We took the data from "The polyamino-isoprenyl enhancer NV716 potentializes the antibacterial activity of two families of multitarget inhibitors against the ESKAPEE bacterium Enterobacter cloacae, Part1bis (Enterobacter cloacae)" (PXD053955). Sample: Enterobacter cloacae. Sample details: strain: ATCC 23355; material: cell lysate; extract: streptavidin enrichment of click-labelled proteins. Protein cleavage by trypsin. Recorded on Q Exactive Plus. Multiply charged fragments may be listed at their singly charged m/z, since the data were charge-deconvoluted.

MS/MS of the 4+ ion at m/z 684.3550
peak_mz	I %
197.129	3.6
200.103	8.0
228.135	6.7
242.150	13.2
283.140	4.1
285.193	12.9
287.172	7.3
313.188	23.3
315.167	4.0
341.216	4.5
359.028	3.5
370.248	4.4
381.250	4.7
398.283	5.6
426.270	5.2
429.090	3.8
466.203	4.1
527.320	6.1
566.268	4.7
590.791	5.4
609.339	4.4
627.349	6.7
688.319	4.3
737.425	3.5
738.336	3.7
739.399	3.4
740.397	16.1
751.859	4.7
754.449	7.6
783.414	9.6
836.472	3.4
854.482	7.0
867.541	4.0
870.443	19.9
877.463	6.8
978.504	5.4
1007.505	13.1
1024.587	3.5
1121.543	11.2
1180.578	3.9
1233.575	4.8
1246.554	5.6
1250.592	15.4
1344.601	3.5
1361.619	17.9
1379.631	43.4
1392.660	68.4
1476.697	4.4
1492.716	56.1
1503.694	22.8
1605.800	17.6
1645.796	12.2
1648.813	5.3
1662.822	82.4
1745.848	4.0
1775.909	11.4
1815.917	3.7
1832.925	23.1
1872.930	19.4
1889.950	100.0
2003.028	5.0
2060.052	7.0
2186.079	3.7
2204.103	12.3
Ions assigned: none made
Best match: none found
Observed mass: 2733.391 Da